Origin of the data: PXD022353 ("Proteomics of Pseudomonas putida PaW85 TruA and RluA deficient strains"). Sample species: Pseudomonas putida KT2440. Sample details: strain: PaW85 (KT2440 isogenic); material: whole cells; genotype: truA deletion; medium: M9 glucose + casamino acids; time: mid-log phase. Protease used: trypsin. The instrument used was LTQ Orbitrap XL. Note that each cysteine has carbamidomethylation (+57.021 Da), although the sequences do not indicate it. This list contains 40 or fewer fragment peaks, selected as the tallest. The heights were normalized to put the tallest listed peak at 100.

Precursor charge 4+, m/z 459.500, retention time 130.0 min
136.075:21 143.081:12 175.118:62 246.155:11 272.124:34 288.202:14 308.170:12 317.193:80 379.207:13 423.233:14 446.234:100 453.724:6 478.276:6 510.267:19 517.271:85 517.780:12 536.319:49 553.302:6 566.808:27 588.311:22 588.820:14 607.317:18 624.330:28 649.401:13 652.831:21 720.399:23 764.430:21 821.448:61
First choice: GLHAVEIKDAAAAAAEAAR
Confidence in the match: firm, 99%
Modified residues: none; Share of listed intensity explained: 63%; Backbone bonds with an ion: 14 of 18; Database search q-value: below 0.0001; From protein: Cold shock-like protein CspD (cspD, Q88FS3); Position in protein: 58-76; Taxon: Pseudomonas putida; Neutral mass: 1833.971 Da
Interpreted peaks: 143.081 -> int(AA); 175.118 -> y1+; 246.155 -> y2+; 272.124 -> int(AAE); 308.170 -> b3+; 317.193 -> y3+; 379.207 -> b4+; 446.234 -> y4+; 478.276 -> b5+; 517.271 -> y5+; 517.780 -> b10++; 553.302 -> b11++; 588.311 -> y6+; 588.820 -> b12++; 607.317 -> b6+; 720.399 -> b7+